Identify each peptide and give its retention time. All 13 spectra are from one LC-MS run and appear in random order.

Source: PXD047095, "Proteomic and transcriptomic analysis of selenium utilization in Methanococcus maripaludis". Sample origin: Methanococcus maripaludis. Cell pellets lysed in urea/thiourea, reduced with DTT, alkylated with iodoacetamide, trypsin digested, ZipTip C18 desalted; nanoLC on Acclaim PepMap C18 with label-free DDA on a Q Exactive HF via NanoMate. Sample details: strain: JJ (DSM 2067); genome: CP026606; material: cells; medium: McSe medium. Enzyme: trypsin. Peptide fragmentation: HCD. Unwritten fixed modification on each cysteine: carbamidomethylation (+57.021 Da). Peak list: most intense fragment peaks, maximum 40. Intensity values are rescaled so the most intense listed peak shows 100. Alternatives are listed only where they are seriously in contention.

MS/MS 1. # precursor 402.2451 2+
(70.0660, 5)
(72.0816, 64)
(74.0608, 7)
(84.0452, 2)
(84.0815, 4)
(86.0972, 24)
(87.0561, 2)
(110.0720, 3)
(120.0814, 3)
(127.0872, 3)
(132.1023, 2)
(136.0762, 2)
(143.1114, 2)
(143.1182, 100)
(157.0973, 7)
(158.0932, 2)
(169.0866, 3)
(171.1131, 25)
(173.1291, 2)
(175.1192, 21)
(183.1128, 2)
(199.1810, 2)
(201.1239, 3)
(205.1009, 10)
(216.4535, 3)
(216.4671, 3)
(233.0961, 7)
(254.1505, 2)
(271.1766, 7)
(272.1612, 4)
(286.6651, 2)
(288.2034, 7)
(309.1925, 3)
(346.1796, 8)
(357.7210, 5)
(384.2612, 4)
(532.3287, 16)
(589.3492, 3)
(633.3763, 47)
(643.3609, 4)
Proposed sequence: AVTMLIR [very likely, 90%]
Fragment annotation: imm(V) 72.0816, imm(T) 74.0608, imm(L/I) 86.0972, a2 143.1182, y1-NH3 158.0932, b2 171.1131, VT-CO internal 173.1291, y1 175.1192, VT-H2O internal 183.1128, VT internal 201.1239, TM-CO internal 205.1009, TM internal 233.0961, b3-H2O 254.1505, y2-NH3 271.1766, b3 272.1612, y2 288.2034, TML internal 346.1796, y6-H2O^2+ 357.7210, y3-NH3 384.2612, y4 532.3287, y5 633.3763
tR = 48.7 min

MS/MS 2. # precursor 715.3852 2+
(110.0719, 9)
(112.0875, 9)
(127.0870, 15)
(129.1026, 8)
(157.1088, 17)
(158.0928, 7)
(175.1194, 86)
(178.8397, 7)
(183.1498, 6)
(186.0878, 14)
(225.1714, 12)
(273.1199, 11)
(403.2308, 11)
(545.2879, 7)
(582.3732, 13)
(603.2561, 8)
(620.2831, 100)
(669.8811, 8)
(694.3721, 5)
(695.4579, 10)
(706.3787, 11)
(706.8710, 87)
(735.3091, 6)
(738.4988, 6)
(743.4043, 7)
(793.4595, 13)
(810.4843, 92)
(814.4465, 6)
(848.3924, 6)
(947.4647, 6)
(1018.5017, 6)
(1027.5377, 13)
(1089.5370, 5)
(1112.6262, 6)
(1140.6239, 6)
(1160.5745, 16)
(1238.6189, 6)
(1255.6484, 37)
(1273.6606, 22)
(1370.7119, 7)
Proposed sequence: RIAAAVLDCGIDR [near certain, 99%]
Fragment annotation: imm(R-NH3) 112.0875, y1-H2O 157.1088, y1-NH3 158.0928, y1 175.1194, y2-NH3 273.1199, y3 403.2308, b6 582.3732, y5-NH3 603.2561, y5 620.2831, b7 695.4579, precursor-H2O^2+ 706.3787, precursor-NH3^2+ 706.8710, y6 735.3091, b8-NH3 793.4595, b8 810.4843, y7 848.3924, y8 947.4647, y9 1018.5017, b10 1027.5377, y10 1089.5370, a11 1112.6262, b11 1140.6239, y11 1160.5745, b12-NH3 1238.6189, b12 1255.6484, y12 1273.6606
tR = 51.8 min

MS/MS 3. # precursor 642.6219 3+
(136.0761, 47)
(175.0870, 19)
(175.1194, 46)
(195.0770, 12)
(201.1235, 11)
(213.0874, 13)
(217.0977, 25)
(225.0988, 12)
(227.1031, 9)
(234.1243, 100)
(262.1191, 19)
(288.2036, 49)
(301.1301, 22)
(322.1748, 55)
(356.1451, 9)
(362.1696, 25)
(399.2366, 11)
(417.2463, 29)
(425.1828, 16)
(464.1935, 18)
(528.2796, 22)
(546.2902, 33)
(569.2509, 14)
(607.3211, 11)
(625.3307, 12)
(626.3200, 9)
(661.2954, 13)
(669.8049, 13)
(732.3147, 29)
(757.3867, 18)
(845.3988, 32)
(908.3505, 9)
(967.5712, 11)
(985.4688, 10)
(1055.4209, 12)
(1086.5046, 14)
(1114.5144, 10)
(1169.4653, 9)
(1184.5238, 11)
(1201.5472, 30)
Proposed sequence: NFYYHSENNNPEELR [near certain, 99%]
Fragment annotation: imm(Y) 136.0761, y1 175.1194, HS internal 225.0988, PE internal 227.1031, a2 234.1243, b2 262.1191, y2 288.2036, YH internal 301.1301, y5^2+ 322.1748, PEE internal 356.1451, y3-H2O 399.2366, y3 417.2463, b3 425.1828, YYH internal 464.1935, y4-H2O 528.2796, y4 546.2902, y5-H2O 625.3307, y5-NH3 626.3200, y11-NH3^2+ 661.2954, y11^2+ 669.8049, y6 757.3867, y8 985.4688, b8 1055.4209, y9 1114.5144, b9 1169.4653, y10-NH3 1184.5238, y10 1201.5472
tR = 47.1 min

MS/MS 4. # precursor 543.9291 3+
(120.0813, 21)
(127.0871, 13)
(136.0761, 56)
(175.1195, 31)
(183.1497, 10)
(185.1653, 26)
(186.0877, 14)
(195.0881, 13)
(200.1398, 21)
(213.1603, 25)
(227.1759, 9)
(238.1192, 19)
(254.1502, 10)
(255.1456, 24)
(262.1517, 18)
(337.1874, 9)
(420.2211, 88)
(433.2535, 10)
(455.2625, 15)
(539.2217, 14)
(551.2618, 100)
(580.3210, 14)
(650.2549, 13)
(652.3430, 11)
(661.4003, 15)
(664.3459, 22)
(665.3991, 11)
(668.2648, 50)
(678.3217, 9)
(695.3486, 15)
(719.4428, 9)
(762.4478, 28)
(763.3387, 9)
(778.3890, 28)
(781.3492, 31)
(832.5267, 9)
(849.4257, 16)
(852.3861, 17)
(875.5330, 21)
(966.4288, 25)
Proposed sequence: GHTQDEIANIMGTSR [near certain, 99%]
Fragment annotation: y1 175.1195, AN internal 186.0877, b2 195.0881, y2 262.1517, y4 420.2211, b5 539.2217, y5 551.2618, b6-H2O 650.2549, y6 664.3459, b6 668.2648, b7-H2O 763.3387, y7 778.3890, b7 781.3492, y8 849.4257, b8 852.3861, b9 966.4288
tR = 55.9 min

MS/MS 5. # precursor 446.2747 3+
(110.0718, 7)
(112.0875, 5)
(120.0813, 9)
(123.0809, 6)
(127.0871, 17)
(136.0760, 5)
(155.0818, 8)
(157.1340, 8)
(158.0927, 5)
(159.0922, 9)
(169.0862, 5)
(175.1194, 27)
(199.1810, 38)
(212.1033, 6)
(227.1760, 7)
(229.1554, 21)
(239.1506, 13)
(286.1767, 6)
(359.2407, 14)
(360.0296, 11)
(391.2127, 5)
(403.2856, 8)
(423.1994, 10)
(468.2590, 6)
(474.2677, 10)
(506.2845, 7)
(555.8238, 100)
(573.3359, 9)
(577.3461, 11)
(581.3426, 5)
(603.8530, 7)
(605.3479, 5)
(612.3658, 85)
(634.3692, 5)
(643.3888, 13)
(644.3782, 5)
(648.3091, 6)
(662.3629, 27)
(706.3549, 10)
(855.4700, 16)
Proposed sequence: ILVRPDGNLAIR [near certain, 99%]
Fragment annotation: imm(R-NH3) 112.0875, y1-NH3 158.0927, y1 175.1194, a2 199.1810, b2 227.1760, y3 359.2407, VRPD internal 468.2590, y9^2+ 506.2845, y10^2+ 555.8238, b11-NH3^2+ 573.3359, y11-NH3^2+ 603.8530, y11^2+ 612.3658, y6 643.3888, y8 855.4700
tR = 53.1 min

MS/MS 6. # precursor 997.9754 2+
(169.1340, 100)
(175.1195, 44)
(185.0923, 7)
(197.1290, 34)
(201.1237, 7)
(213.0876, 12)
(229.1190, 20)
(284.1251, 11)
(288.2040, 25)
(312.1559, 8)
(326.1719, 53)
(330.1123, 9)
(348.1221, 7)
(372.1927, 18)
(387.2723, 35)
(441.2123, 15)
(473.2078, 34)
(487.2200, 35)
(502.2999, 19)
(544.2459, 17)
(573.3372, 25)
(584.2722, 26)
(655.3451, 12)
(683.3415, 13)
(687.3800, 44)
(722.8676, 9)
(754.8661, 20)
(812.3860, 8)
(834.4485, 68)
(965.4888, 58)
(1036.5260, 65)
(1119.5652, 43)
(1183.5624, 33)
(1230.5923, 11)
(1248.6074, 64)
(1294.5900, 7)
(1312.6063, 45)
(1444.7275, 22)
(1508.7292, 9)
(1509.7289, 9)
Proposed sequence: (-17.03)-QFLDPVEM(+15.99)AMFNADVIR [near certain, 99%]
Fragment annotation: PV-CO internal 169.1340, y1 175.1195, DP-CO internal 185.0923, PV internal 197.1290, LD-CO internal 201.1237, DP internal 213.0876, LD internal 229.1190, y2 288.2040, DPV internal 312.1559, LDP internal 326.1719, EM(+15.99)A-H2O internal 330.1123, EM(+15.99)A internal 348.1221, b3 372.1927, y3 387.2723, PVEM(+15.99) internal 473.2078, b4 487.2200, y4 502.2999, PVEM(+15.99)A internal 544.2459, y5 573.3372, b5 584.2722, a6 655.3451, b6 683.3415, y6 687.3800, y13-CH4SO^2+ 722.8676, y13^2+ 754.8661, b7 812.3860, y7 834.4485, y8 965.4888, y9 1036.5260, y10-CH4SO 1119.5652, y10 1183.5624, y11-CH4SO 1248.6074, y11-H2O 1294.5900, y11 1312.6063, y13-CH4SO 1444.7275, y13 1508.7292, y13 13C 1509.7289
tR = 118.3 min

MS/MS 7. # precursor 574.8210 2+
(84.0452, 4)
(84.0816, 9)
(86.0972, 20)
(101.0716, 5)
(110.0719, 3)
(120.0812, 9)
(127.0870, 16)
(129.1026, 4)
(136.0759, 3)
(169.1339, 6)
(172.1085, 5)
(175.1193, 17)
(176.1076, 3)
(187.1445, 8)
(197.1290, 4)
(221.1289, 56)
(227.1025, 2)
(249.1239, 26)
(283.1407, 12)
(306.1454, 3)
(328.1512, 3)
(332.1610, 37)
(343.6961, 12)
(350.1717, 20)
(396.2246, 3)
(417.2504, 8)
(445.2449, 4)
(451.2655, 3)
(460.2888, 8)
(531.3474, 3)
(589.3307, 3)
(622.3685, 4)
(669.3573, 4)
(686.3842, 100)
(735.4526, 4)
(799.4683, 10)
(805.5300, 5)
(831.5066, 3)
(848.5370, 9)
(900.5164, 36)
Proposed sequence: TFTIPETIAR [near certain, 99%]
Fragment annotation: imm(E-H2O) 84.0452, imm(L/I) 86.0972, imm(F) 120.0812, y1 175.1193, a2 221.1289, PE internal 227.1025, b2 249.1239, PET internal 328.1512, b3-H2O 332.1610, y6^2+ 343.6961, b3 350.1717, b4-H2O 445.2449, y4 460.2888, y5 589.3307, y6-NH3 669.3573, y6 686.3842, y7 799.4683, y8 900.5164
tR = 65.2 min

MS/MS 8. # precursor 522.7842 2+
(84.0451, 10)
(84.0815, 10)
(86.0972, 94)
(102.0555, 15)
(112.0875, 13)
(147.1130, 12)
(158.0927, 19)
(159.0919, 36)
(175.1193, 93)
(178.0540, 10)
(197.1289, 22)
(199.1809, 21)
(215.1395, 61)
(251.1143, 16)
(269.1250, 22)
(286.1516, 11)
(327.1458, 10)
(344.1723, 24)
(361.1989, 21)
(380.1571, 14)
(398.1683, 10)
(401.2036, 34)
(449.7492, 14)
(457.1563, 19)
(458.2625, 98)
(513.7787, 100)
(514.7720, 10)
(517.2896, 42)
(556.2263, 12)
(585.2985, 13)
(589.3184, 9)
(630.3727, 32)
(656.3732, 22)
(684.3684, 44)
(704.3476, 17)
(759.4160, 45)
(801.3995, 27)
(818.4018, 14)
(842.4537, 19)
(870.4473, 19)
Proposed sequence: ERELGVWR [near certain, 99%]
Fragment annotation: imm(E-H2O) 84.0451, imm(L/I) 86.0972, a1 102.0555, imm(R-NH3) 112.0875, y1-NH3 158.0927, imm(W) 159.0919, y1 175.1193, b2-NH3 269.1250, b2 286.1516, y2-NH3 344.1723, y2 361.1989, b3-NH3 398.1683, y7-NH3^2+ 449.7492, y7^2+ 458.2625, precursor-H2O^2+ 513.7787, y4 517.2896, b5 585.2985, y5 630.3727, a6 656.3732, b6 684.3684, y6 759.4160, a7 842.4537, b7 870.4473
tR = 40.3 min

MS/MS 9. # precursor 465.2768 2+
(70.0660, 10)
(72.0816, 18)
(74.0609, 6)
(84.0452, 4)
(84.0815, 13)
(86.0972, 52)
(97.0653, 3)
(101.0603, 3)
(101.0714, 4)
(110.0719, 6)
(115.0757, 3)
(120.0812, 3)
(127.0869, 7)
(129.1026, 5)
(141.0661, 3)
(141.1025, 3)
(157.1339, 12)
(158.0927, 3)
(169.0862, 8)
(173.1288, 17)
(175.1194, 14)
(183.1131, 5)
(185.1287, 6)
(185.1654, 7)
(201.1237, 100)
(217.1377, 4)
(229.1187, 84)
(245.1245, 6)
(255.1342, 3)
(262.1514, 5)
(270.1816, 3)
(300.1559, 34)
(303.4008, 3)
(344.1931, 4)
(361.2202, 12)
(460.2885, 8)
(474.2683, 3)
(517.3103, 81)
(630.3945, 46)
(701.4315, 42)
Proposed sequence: DLALGVVSR [near certain, 99%]
Fragment annotation: imm(V) 72.0816, imm(L/I) 86.0972, LA-CO internal 157.1339, y1-NH3 158.0927, y1 175.1194, LA internal 185.1287, a2 201.1237, b2 229.1187, y2-NH3 245.1245, y2 262.1514, LGV internal 270.1816, b3 300.1559, y3-NH3 344.1931, y3 361.2202, y4 460.2885, y5 517.3103, y6 630.3945, y7 701.4315
tR = 54.0 min

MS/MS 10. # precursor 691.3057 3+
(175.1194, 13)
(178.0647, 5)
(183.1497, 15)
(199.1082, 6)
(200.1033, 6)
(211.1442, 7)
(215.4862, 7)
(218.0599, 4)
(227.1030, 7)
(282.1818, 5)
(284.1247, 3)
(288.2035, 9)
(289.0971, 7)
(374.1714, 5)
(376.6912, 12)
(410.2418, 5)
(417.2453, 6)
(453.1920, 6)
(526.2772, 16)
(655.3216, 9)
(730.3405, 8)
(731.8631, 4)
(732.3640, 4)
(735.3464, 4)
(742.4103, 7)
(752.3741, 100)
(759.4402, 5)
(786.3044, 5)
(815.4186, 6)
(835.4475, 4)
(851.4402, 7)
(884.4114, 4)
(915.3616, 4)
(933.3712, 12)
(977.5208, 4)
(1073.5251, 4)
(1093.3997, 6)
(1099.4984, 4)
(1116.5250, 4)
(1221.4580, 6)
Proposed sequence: GCLGHCTFCQVPEFFGR [near certain, 99%]
Fragment annotation: y1 175.1194, PE-CO internal 199.1082, b2 218.0599, PE internal 227.1030, CQ internal 289.0971, PEF internal 374.1714, y6^2+ 376.6912, y4 526.2772, y5 655.3216, y6-NH3 735.3464, y6 752.3741, b7 786.3044, y7 851.4402, b8-H2O 915.3616, b8 933.3712, b9 1093.3997, b10 1221.4580
tR = 77.6 min

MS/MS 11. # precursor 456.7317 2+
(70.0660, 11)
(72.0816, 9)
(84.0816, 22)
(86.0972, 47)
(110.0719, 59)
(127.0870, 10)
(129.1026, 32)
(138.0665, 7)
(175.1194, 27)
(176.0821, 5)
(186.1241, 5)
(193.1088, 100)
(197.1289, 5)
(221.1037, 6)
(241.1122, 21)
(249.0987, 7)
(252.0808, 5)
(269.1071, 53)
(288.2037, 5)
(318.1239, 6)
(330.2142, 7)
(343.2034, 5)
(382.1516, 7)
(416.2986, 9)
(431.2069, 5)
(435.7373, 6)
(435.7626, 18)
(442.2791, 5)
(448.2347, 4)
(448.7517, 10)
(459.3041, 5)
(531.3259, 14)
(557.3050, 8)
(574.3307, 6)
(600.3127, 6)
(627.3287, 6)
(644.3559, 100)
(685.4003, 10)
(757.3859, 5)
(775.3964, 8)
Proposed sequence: HMPVLCR [near certain, 98%]
Fragment annotation: imm(P) 70.0660, imm(V) 72.0816, imm(L/I) 86.0972, imm(H) 110.0719, y1 175.1194, PV internal 197.1289, a2 241.1122, b2 269.1071, y2-NH3 318.1239, y3-NH3 431.2069, y3 448.2347, y5-NH3 627.3287, y5 644.3559, y6 775.3964
tR = 31.2 min

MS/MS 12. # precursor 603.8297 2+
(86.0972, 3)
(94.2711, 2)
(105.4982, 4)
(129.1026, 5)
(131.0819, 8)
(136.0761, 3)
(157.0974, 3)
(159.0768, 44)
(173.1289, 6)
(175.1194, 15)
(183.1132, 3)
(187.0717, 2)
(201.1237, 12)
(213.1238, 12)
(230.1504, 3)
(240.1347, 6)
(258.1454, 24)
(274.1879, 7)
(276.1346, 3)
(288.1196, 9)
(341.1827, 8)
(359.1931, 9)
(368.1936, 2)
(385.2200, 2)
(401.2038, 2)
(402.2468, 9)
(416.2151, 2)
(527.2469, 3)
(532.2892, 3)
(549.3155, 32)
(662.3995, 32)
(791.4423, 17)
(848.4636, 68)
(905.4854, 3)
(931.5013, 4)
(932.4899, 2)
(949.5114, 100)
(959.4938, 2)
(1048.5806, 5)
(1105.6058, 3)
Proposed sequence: TGVTGEIFQVR [near certain, 99%]
Fragment annotation: imm(L/I) 86.0972, GV-CO internal 129.1026, a2 131.0819, GV internal 157.0974, b2 159.0768, VT-CO internal 173.1289, y1 175.1194, VT-H2O internal 183.1132, GE internal 187.0717, VT internal 201.1237, a3 230.1504, b3-H2O 240.1347, b3 258.1454, y2 274.1879, FQ internal 276.1346, TGE internal 288.1196, b4-H2O 341.1827, b4 359.1931, y3-NH3 385.2200, TGEI internal 401.2038, y3 402.2468, b5 416.2151, b6-H2O 527.2469, y4-NH3 532.2892, y4 549.3155, y5 662.3995, y6 791.4423, y7 848.4636, y8-H2O 931.5013, y8-NH3 932.4899, y8 949.5114, y9 1048.5806, y10 1105.6058
tR = 62.9 min

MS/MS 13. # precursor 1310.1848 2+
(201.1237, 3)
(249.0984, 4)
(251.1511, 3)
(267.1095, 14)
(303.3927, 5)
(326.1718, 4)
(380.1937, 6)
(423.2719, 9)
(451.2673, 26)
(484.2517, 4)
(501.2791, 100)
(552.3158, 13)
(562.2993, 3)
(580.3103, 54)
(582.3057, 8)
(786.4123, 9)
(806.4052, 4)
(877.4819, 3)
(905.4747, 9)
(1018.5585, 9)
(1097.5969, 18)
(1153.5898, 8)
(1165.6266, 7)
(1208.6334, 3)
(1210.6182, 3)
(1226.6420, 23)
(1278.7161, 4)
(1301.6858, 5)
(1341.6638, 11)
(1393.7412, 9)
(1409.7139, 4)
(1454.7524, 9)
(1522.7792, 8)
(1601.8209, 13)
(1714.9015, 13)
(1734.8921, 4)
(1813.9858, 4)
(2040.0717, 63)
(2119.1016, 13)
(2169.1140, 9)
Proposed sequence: SLIHEPEVLFLDEPTIGLDPQTR [near certain, 99%]
Fragment annotation: b2 201.1237, HE-H2O internal 249.0984, IH internal 251.1511, HE internal 267.1095, PEV internal 326.1718, IHE internal 380.1937, a4 423.2719, b4 451.2673, y4-NH3 484.2517, y4 501.2791, a5 552.3158, b5-H2O 562.2993, b5 580.3103, y7 786.4123, b7 806.4052, a8 877.4819, b8 905.4747, b9 1018.5585, y10 1097.5969, y20^2+ 1153.5898, b10 1165.6266, y11-H2O 1208.6334, y11 1226.6420, b11 1278.7161, precursor-NH3^2+ 1301.6858, y12 1341.6638, b12 1393.7412, y13 1454.7524, b13 1522.7792, y14 1601.8209, y15 1714.9015, y16 1813.9858, y18 2040.0717, b19 2119.1016, y19 2169.1140
tR = 99.1 min